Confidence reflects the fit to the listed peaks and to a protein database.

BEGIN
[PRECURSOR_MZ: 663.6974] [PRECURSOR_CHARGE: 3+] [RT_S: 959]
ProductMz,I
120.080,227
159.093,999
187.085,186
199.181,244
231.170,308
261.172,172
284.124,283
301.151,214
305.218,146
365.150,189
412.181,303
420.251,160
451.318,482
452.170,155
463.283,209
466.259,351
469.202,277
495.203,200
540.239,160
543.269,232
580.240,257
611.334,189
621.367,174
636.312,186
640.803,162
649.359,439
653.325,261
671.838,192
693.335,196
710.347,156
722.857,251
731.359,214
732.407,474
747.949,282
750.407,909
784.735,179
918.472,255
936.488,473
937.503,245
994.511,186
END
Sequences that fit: {"(+304.21)-ASWTWGPEGQGAILLV": "fairly confident"}
Elemental formula: C87[13C]7H142N20[15N]2O25 | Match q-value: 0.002 | Specificity: one end was not made by the enzyme
Fragment matches: 159.093 is immonium W, 750.407 is b4, 936.488 is b5, 649.359 is b3, 231.170 is y2, 412.181 is int. PEGQ, 284.124 is int. GPE, 469.202 is int. PEGQG, 918.472 is b5-H2O, 463.283 is b2, 621.367 is a3, 540.239 is int. PEGQGA

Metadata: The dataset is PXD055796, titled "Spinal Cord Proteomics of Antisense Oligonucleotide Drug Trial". organism=Homo sapiens. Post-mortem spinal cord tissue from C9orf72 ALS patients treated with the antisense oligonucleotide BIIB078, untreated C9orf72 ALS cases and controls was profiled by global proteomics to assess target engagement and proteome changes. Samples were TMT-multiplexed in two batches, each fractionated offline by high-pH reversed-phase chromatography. Conditions of this sample: run type: fraction series; material: spinal cord tissue; extract: high-pH reversed-phase peptide fraction; fraction: 06. Digestion enzyme: trypsin. Acquired on Orbitrap Astral with HCD.